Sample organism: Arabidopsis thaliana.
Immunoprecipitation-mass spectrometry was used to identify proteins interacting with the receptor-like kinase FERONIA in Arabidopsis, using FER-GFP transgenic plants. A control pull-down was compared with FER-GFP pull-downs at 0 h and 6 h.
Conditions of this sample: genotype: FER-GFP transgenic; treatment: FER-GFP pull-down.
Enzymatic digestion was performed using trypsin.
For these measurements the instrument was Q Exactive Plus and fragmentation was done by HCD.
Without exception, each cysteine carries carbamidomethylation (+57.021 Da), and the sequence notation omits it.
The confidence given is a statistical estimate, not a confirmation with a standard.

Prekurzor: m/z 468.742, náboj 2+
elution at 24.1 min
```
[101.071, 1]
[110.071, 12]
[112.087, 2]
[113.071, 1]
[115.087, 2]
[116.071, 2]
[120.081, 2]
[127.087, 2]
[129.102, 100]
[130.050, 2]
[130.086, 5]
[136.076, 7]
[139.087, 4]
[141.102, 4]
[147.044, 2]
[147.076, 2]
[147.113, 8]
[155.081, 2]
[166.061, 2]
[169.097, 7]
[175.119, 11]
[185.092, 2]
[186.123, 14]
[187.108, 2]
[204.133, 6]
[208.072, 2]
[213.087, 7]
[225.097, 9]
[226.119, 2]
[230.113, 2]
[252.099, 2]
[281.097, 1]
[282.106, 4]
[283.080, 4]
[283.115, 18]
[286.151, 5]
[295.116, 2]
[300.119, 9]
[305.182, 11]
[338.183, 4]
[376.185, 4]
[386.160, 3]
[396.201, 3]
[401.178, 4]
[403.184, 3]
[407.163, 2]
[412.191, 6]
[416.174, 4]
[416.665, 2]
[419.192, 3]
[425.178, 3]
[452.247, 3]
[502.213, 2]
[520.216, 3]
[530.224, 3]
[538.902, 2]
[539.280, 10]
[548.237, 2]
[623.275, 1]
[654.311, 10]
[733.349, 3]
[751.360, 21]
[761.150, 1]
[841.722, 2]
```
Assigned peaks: 120.08 F immonium | 129.10 y1-18 | 130.09 y1-17 | 147.11 y1 | 169.10 b2-17 | 186.12 b2 | 187.11 y2-17 | 204.13 y2 | 282.11 internal PDS-18 | 300.12 internal PDS | 305.18 y3 | 376.19 y7^2+ | 452.25 y4 | 539.28 y5 | 548.24 internal PDSFT | 654.31 y6 | 733.35 b7 | 751.36 y7
First choice: GKPDSFTGK (confidence 99%)
Mods: none
Calculated monoisotopic mass: 935.4712 Da
Backbone bonds with an ion: 7 of 8
Organism: Arabidopsis thaliana
Observed mass: 935.469 Da
Residues whose order the peaks leave open: G1-K2